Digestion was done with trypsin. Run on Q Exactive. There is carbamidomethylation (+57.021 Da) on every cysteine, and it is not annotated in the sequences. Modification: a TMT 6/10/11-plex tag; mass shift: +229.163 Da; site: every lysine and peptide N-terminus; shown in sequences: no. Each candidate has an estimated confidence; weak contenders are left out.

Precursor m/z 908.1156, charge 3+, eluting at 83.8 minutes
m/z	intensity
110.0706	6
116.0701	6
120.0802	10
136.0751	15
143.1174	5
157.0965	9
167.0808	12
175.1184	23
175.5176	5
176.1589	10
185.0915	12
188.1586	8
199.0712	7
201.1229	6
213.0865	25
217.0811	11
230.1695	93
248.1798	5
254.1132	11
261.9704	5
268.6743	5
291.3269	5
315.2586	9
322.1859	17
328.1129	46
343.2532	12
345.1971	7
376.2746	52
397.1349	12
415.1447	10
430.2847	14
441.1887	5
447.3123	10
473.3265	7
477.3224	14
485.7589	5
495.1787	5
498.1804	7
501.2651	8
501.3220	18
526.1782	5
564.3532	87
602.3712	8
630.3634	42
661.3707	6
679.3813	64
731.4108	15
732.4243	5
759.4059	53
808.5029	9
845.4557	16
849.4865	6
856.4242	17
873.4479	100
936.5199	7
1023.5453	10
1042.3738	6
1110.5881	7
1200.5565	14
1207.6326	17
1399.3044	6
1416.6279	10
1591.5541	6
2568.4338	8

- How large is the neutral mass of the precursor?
  2721.325 Da [(m/z − 1.00728) × 3].

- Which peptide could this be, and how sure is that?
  {"LSAEENPDDSEVPSSSGIN[Deamidated]STK": "confident"}

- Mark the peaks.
  internal PS-CO 157.0965, internal PS-H2O 167.0808, internal PS 185.0915, internal SE-H2O 199.0712, internal PD 213.0865, internal SE 217.0811, whole tag 230.1695, a1+ 315.2586, internal PDD 328.1129, b1+ 343.2532, y1+ 376.2746, internal PDDS 415.1447, b2+ 430.2847, a3+ 473.3265, y2+ 477.3224, b3+ 501.3220, y3+ 564.3532, a4+ 602.3712, b4+ 630.3634, y4-H2O+ 661.3707, y4+ 679.3813, a5+ 731.4108, b5+ 759.4059, a6+ 845.4557, y6+ 849.4865, b6-NH3+ 856.4242, b6+ 873.4479, y7+ 936.5199, y8+ 1023.5453, y9+ 1110.5881, b9+ 1200.5565, y10+ 1207.6326, b11+ 1416.6279

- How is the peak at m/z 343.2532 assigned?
  The identity of the m/z 343.2532 peak is b1+: the first residue (L), charge 1+.

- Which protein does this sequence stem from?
  General transcription factor 3C polypeptide 3 (GTF3C3, Q9Y5Q9), residues 42 to 63.